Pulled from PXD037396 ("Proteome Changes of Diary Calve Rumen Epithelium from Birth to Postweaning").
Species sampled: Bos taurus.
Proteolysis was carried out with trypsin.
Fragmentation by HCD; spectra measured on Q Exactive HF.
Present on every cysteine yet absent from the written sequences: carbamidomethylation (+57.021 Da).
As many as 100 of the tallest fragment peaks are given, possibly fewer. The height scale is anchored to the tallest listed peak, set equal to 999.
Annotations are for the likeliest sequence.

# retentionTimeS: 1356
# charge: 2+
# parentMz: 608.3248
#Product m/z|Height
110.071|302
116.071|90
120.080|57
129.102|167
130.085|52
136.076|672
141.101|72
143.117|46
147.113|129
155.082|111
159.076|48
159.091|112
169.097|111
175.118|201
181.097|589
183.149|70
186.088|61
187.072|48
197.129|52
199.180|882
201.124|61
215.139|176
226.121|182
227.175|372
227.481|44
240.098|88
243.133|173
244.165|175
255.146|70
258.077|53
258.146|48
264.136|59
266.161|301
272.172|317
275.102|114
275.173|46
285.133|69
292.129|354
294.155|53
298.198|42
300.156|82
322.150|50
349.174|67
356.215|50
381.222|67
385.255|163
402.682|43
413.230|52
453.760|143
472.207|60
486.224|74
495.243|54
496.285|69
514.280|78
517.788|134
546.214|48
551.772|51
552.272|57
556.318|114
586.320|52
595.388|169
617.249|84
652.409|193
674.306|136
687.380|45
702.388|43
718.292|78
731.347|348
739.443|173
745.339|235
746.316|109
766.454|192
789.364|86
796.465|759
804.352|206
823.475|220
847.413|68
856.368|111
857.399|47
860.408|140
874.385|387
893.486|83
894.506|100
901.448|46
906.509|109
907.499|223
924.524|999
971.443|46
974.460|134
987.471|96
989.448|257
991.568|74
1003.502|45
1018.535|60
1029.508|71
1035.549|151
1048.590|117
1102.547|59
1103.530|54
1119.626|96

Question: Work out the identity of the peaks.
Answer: Imm-Y 136.076, y(1) 175.118, y(2)-NH3 255.146, a(2) 264.136, y(2) 272.172, b(2)-NH3 275.102, b(2) 292.129, y(5) 2+ 298.198, y(3) 385.255, y(9)-H2O 2+ 453.760, y(10)-H2O 2+ 517.788, y(5) 595.388, y(6) 652.409, y(7) 739.443, y(8) 796.465, y(9)-H2O 906.509, y(9)-NH3 907.499, y(9) 924.524, y(10)-NH3 1035.549

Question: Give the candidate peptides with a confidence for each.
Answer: YQQGSGPILPR
Est. probability: 0.99
Competing matches: n/a
Probable second peptide in the scan: LLEACTFHKP (2+), giving y(1) 116.071, b(2) 227.175, y(2) 244.165, b(3) 356.215, y(3) 381.222, y(6) 789.364, y(7) 860.408, y(8) 989.448